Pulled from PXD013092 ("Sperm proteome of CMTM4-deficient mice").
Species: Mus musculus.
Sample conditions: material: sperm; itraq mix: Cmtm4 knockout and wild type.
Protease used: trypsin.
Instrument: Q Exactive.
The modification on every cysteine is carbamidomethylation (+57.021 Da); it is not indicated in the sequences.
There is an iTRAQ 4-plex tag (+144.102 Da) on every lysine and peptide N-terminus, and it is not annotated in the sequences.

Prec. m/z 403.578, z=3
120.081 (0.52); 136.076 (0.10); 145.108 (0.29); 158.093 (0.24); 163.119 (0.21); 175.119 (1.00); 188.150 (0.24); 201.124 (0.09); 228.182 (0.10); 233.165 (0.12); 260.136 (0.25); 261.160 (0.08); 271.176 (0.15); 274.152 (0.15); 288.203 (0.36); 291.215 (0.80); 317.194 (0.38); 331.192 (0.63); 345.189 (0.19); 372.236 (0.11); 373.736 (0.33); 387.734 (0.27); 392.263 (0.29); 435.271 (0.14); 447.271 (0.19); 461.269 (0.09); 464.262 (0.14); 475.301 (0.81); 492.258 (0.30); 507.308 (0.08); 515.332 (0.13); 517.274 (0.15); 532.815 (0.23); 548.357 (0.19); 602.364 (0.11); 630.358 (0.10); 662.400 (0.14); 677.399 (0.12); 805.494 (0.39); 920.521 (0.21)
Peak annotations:
y1 175.119
y6(2+) 475.301
b3(2+) 331.192
F immonium 120.081
y2 288.203
intact tag 145.108
b4(2+) 387.734
b1 260.136
y1-NH3 158.093
y4 548.357
y2-NH3 271.176
internal-KEIF 662.400
y3 435.271
internal-KEI 515.332
y5 677.399
internal-IF-CO 233.165
b5(2+) 461.269
internal-IF 261.160
Sequence: N[+0.9840]KEIFLR
Confidence in the match: 0.99
Modified residues: deamidation on N1
Elemental formula: C50[13C]6H93N13[15N]2O14
Neutral mass: 1207.712 Da